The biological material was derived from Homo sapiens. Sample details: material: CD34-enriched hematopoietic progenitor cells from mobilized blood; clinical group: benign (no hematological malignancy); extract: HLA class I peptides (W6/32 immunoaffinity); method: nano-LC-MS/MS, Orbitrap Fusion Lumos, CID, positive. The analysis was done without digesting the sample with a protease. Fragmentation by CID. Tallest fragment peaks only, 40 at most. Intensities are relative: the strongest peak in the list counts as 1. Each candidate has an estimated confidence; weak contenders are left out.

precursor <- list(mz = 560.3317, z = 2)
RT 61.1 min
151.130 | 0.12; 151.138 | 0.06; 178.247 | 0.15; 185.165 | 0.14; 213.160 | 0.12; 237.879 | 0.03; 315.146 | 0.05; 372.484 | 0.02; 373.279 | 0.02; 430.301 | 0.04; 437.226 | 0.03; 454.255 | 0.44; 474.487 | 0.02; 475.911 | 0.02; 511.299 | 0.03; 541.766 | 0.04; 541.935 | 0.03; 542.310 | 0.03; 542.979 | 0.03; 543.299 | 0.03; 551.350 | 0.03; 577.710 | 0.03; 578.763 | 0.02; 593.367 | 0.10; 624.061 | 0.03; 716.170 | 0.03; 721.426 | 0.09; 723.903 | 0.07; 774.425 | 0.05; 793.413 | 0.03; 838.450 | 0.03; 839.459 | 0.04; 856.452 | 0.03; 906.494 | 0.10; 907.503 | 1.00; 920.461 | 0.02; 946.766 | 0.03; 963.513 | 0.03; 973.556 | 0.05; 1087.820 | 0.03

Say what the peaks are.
[(373.279, "y3 +LLK"), (430.301, "y4 +G"), (593.367, "y5 +Y"), (721.426, "y6 +Q"), (907.503, "y7 +W"), (454.255, "y7^2+"), (213.160, "b2 +VI"), (973.556, "b8"), (185.165, "a2"), (315.146, "WQ internal")]

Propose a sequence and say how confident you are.
#1 VIWQYGLLK: very strong

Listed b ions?
b2 and b8.

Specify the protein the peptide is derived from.
Glutathione S-transferase LANCL1 (LANCL1, O43813), residues 308 to 316.